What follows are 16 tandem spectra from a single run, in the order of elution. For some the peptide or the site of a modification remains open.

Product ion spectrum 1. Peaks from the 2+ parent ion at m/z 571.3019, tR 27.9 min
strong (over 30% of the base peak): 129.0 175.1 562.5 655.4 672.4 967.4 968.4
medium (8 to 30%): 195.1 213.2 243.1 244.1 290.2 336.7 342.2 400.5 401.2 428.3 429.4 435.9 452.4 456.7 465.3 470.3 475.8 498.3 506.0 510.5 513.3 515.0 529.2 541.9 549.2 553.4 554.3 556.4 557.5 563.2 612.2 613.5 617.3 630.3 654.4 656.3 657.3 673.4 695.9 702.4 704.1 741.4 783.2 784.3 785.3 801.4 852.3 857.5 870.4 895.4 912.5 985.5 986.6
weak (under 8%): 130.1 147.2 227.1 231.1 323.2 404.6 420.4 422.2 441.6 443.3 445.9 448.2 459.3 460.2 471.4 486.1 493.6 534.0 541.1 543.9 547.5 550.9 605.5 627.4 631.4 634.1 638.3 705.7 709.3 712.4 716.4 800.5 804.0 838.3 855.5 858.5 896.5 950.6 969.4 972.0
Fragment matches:
175.1	y1 +R
654.4	y5
741.4	y6 +S
870.4	y7 +E
435.9	y7++
401.2	b4
702.4	b7 +SVD
967.4	b9 +HK
422.2	y3-H2O
470.3	b5-H2O
950.6	b9-NH3
562.5	p-H2O++
471.4	b5-H2O 13C
968.4	b9 13C
Potential peptides: {"SALESVDHKR": 0.40}
Observed mass: 1140.589 Da

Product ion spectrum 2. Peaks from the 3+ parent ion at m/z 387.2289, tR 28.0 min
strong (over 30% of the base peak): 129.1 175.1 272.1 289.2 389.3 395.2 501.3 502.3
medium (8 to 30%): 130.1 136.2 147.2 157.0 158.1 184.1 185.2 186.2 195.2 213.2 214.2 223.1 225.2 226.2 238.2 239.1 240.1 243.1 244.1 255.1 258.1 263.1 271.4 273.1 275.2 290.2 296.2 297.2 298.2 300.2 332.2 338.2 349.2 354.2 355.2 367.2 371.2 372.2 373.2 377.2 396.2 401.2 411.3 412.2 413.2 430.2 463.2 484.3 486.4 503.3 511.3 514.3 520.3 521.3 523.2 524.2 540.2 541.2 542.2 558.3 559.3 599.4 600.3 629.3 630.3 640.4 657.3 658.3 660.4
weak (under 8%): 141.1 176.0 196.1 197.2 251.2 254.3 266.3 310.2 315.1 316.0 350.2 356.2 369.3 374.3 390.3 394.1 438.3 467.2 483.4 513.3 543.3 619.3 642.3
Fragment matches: -
Potential peptides: not identified
Observed mass: 1158.665 Da

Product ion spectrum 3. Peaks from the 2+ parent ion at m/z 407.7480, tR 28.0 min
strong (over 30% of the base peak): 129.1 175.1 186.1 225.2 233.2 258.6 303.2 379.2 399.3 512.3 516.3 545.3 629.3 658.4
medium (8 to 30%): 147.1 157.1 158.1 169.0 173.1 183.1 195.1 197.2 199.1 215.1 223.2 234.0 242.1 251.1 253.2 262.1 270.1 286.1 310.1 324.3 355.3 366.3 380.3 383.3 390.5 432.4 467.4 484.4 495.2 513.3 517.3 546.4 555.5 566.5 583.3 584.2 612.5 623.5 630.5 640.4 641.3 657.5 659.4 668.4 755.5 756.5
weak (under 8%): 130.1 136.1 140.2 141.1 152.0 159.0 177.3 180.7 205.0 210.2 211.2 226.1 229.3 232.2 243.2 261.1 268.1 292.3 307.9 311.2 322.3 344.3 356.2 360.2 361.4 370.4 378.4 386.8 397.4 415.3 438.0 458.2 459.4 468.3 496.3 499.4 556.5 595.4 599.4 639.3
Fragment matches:
175.1	y1 +R
232.2	y2 +G
303.2	y3 +A
432.4	y4 +E
545.3	y5 +L
658.4	y6 +L
270.1	b2 +RL
383.3	b3 +L
512.3	b4 +E
583.3	b5 +A
640.4	b6 +G
157.1	y1-H2O
158.1	y1-NH3
215.1	y2-NH3
286.1	y3-NH3
415.3	y4-NH3
253.2	b2-NH3
366.3	b3-NH3
129.1	a1
242.1	a2
355.3	a3
513.3	b4 13C
546.4	y5 13C
659.4	y6 13C
Potential peptides: {"RLLEAGR": 0.95}
Chemical formula: C34H63N13O10
Precursor error: -0.8 ppm
Explained intensity: 34%
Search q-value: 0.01
Observed mass: 813.481 Da

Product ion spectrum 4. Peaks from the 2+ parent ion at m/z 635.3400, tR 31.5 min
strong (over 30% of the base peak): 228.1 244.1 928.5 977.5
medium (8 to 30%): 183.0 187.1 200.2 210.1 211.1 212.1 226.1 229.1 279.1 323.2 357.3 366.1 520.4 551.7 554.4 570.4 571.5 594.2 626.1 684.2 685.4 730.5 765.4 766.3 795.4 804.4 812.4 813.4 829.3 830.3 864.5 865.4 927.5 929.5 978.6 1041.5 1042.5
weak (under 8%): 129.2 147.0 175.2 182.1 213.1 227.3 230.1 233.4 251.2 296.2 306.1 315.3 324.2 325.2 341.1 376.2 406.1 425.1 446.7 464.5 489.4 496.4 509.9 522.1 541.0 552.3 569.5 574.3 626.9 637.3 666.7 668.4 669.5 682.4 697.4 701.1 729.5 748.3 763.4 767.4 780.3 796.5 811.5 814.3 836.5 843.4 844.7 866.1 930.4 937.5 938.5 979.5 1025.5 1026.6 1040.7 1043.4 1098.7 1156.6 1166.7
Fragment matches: -
Potential peptides: unidentified
Observed mass: 1268.665 Da

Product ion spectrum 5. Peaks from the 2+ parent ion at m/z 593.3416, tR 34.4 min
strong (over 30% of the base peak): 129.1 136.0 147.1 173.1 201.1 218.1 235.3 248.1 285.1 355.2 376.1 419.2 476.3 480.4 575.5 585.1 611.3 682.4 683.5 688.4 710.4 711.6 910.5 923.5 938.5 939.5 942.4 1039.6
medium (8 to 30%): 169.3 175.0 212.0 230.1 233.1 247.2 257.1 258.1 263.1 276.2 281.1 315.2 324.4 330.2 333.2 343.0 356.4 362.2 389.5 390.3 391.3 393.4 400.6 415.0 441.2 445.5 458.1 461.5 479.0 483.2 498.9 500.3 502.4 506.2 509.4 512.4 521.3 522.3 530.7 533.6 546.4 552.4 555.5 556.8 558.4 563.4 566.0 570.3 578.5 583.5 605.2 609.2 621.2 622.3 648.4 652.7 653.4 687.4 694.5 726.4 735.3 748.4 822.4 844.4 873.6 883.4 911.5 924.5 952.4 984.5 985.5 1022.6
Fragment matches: -
Potential peptides: none found
Observed mass: 1184.669 Da

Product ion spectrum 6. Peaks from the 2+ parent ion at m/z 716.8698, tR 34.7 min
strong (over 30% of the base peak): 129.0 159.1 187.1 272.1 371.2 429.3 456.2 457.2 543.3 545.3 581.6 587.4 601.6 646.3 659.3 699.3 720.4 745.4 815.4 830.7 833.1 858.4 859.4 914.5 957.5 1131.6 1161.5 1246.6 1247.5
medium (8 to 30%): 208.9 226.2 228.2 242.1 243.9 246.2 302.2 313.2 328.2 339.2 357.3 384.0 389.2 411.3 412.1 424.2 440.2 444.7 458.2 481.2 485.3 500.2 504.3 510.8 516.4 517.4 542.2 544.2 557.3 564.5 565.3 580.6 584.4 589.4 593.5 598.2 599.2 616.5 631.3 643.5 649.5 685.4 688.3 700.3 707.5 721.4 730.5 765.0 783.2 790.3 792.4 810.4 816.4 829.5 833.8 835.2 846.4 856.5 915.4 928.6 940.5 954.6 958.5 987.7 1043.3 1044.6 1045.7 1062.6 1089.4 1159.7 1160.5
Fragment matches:
631.3	y5
745.4	y6 +N
858.4	y7 +I
957.5	y8 +V
1044.6	y9 +S
1131.6	y10 +S
1246.6	y11 +D
187.1	b2 +SV
302.2	b3 +D
688.3	b7
129.0	y1-H2O
242.1	y2-H2O
500.2	y4-NH3
159.1	a2
371.2	b4-H2O or y3-H2O
389.2	y3 or b4
557.3	b6-H2O or y10-H2O++
859.4	y7 13C
958.5	y8 13C
1045.7	y9 13C
1247.5	y11 13C
Potential peptides: {"SVDSSVINNQELK": 0.98}
Chemical formula: C59H101N17O24
Precursor error: +3.1 ppm
Explained intensity: 27%
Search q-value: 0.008
Observed mass: 1431.725 Da

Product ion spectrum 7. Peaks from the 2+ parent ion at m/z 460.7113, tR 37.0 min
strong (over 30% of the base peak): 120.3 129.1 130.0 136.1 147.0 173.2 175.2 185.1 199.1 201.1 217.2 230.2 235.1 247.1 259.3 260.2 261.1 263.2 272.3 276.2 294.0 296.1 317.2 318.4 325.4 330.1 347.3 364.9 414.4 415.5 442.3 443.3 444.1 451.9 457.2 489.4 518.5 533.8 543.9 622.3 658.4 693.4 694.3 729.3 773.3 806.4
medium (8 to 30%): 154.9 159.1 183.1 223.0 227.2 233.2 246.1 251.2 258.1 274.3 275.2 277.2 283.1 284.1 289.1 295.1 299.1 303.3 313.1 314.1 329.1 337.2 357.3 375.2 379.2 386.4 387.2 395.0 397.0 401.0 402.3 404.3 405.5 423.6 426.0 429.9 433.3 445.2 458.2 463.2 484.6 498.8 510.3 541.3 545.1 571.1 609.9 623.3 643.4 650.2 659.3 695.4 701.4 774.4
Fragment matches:
147.0	y1 +K
294.0	y2 +F
457.2	y3 +Y
658.4	y5 +NS
773.3	y6 +D
263.2	b2 +FD
129.1	y1-H2O
276.2	y2-H2O
235.1	a2
451.9	p-H2O++
136.1	imm Y
Potential peptides: {"FDNSYFK": 0.85}
Chemical formula: C44H57N9O13
Precursor error: +0.5 ppm
Explained intensity: 15%
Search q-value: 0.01
Observed mass: 919.408 Da

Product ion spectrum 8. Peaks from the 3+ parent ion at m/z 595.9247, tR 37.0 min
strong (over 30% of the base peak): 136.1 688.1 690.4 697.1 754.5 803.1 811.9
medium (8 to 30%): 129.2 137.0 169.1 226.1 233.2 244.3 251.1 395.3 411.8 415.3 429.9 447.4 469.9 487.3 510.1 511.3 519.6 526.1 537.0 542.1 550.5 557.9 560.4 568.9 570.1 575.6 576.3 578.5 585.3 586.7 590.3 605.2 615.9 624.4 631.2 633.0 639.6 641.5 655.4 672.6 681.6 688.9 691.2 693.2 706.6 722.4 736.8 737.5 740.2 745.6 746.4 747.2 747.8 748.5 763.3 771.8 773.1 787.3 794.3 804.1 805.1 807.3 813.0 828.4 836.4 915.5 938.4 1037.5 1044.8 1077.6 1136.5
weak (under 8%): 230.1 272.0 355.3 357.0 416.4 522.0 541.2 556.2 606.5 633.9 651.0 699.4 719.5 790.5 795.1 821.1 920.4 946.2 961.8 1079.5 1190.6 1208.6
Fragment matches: -
Potential peptides: unassigned
Observed mass: 1784.752 Da

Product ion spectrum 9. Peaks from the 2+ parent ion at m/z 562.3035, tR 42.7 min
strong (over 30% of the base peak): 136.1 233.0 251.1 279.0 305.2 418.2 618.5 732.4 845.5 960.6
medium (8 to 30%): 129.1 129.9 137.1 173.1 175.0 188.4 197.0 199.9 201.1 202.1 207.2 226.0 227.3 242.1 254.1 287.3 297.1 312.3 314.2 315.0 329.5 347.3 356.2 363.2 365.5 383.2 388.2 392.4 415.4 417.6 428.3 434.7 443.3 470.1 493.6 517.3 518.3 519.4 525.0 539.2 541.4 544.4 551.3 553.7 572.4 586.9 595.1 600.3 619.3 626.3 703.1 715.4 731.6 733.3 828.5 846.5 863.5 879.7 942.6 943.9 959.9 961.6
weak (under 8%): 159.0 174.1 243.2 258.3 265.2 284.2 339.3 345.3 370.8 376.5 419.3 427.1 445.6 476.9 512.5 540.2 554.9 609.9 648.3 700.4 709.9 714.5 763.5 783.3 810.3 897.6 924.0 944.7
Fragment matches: -
Potential peptides: unassigned
Observed mass: 1122.592 Da

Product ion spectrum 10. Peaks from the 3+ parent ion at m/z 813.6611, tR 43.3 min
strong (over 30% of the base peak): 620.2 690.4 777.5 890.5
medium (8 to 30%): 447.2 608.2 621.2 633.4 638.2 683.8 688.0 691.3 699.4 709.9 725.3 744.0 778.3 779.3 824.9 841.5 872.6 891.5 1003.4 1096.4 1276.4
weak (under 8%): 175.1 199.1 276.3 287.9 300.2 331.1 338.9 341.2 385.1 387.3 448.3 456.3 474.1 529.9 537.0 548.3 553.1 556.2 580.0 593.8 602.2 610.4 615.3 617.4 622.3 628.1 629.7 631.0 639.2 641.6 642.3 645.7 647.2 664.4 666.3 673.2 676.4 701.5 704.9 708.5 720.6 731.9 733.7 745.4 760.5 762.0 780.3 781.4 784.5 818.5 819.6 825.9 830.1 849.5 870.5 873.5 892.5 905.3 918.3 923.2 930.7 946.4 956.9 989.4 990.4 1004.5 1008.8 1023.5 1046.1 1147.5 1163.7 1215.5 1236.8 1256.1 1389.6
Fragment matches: -
Potential peptides: unknown
Observed mass: 2437.961 Da

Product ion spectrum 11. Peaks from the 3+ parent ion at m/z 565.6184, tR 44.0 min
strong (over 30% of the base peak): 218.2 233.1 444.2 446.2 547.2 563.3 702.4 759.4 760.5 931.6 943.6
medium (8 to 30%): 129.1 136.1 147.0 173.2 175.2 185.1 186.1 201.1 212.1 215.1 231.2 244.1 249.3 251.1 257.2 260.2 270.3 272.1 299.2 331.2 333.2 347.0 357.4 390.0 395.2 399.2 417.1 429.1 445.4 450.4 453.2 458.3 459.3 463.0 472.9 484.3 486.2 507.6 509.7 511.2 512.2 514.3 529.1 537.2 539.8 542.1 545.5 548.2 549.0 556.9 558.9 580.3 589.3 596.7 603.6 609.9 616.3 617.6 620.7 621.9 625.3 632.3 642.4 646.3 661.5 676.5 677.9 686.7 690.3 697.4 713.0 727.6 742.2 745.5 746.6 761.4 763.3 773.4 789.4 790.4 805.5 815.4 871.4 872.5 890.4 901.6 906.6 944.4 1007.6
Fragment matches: -
Potential peptides: unidentified
Observed mass: 1693.833 Da

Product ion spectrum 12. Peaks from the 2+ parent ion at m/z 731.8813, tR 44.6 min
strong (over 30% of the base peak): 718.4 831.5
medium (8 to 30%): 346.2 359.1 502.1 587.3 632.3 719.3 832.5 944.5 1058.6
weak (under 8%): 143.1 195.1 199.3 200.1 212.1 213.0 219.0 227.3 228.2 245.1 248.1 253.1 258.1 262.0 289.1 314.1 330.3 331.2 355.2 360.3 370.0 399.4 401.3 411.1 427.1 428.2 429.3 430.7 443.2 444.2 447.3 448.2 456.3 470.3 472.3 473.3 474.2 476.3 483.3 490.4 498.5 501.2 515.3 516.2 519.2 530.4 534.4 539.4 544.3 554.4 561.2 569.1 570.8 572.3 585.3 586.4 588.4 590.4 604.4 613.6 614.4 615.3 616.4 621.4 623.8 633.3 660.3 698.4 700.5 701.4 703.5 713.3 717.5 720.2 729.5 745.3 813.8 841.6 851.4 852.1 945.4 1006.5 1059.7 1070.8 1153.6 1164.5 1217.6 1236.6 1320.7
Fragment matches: -
Potential peptides: no confident match
Observed mass: 1461.748 Da

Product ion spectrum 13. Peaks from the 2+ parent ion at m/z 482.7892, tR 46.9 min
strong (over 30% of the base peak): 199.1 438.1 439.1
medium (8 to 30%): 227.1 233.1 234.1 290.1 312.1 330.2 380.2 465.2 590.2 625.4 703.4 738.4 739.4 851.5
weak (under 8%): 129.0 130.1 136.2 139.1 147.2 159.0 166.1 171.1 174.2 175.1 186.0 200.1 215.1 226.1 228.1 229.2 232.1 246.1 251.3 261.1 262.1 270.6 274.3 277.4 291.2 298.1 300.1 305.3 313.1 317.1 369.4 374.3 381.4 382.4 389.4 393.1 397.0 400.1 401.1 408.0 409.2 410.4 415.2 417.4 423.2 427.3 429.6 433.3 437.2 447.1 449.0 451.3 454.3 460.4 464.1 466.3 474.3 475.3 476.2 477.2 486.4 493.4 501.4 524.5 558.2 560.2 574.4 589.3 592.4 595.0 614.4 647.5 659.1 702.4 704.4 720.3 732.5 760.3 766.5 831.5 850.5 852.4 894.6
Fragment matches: -
Potential peptides: none found
Observed mass: 963.564 Da

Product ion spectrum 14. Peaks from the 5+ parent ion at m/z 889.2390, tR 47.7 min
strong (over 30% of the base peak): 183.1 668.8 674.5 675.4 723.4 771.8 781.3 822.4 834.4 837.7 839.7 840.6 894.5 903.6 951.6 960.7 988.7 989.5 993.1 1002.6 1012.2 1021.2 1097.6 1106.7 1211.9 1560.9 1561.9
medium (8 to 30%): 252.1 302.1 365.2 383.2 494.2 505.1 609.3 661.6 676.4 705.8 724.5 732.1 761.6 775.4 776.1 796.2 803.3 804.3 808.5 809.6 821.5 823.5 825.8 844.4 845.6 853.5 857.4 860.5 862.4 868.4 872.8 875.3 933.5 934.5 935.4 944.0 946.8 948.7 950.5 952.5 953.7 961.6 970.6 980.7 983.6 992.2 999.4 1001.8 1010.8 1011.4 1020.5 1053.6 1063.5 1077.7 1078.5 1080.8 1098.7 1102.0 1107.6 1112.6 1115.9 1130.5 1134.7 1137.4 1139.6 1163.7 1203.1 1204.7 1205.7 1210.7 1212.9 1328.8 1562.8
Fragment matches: -
Potential peptides: no confident match
Observed mass: 4441.159 Da

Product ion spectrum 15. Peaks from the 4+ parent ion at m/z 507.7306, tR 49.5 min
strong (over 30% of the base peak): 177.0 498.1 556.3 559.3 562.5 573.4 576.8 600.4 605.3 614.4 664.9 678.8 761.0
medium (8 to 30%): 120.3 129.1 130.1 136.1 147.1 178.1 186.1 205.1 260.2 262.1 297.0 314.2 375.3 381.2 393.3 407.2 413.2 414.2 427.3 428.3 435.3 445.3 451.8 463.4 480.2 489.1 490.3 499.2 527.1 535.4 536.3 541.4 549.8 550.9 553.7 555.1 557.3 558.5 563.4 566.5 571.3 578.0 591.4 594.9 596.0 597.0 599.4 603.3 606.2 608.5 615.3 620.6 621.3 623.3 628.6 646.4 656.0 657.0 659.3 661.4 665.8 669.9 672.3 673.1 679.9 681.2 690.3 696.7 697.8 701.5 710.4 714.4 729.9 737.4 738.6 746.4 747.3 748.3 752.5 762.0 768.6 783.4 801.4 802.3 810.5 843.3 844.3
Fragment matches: -
Potential peptides: unassigned
Observed mass: 2026.893 Da

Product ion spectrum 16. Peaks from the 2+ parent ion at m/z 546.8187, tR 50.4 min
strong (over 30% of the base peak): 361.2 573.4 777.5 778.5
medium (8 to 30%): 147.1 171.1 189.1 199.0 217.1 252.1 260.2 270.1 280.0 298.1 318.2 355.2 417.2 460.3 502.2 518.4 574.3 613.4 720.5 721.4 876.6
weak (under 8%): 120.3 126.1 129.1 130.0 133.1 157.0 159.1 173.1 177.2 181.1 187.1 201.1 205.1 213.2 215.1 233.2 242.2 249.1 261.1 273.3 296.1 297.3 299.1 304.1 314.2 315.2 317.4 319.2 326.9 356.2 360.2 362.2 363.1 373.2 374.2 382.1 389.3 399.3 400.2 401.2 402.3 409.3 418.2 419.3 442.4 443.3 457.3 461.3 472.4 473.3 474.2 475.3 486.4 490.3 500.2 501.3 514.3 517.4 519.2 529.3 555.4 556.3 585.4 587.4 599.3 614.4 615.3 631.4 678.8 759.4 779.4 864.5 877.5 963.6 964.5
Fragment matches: -
Potential peptides: no peptide assigned
Observed mass: 1091.623 Da

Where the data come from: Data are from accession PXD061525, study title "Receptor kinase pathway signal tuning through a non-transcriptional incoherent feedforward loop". Material from Arabidopsis thaliana was analysed. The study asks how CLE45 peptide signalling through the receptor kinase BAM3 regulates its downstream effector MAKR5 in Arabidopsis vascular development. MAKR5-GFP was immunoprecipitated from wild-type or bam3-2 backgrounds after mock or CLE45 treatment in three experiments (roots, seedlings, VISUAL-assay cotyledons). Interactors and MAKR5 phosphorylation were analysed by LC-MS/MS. Sample details: treatment: CLE45 peptide; material: roots; dose: 20 nM; time: 3 h treatment; extract: anti-GFP immunoprecipitate, gel lane 15-250 kDa. Enzyme used for proteolysis: trypsin. Source instrument: Orbitrap Fusion. Fragment m/z values are accurate only to about 0.5.